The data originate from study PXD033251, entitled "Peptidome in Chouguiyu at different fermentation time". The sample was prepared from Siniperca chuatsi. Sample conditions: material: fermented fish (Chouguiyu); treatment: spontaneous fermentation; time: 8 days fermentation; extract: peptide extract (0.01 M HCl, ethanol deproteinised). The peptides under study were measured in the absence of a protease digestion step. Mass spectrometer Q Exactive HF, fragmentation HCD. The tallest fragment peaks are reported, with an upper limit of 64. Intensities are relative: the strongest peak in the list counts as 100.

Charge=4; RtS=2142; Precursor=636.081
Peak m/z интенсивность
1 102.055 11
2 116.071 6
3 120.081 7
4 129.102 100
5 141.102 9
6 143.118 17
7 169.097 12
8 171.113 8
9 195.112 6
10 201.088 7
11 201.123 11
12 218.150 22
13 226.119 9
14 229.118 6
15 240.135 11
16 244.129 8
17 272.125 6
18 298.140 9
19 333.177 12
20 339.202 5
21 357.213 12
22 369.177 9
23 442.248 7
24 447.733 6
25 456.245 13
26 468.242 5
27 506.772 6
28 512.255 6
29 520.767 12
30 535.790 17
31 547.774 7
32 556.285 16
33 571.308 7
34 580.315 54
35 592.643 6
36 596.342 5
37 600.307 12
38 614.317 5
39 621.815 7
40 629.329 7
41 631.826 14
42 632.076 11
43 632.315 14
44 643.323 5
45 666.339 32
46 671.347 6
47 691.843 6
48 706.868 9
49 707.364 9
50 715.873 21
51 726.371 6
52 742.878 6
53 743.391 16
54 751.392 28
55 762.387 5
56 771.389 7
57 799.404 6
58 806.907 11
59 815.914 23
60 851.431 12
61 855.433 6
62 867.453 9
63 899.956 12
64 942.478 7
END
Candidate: KEVKEEPAEAVGDWRKNIEDKA, 0.99
Modifications: none
Formula: C110H177N31O38
Calculated monoisotopic mass: 2540.2871 Da
Matched intensity: 69%
Cleavages seen: 11 of 21
Ions assigned:
E immonium 102.055
internal PA-CO 141.102
internal AV-CO 143.118
internal PA 169.097
internal AV 171.113
internal AE 201.088
y2-NH3 201.123
y2 218.150
internal EV 229.118
b2-H2O 240.135
internal DK 244.129
internal AEA 272.125
internal EPA 298.140
y3 333.177
b3-H2O 339.202
b3 357.213
internal PAEA 369.177
b8-NH3++ 447.733
b8++ 456.245
internal PAEAV 468.242
b9-NH3++ 512.255
b9++ 520.767
b10-NH3++ 547.774
b10++ 556.285
y9-H2O++ 571.308
y9++ 580.315
b5-H2O 596.342
y16+++ 600.307
precursor-NH3++++ 631.826
precursor-NH3++++ 13C 632.076
y17+++ 643.323
y11++ 666.339
b13++ 691.843
y12-H2O++ 706.868
y12-NH3++ 707.364
y12++ 715.873
b6-NH3 726.371
y13-NH3++ 742.878
b6 743.391
y13++ 751.392
y14-H2O++ 806.907
y14++ 815.914
y15++ 851.431
y16++ 899.956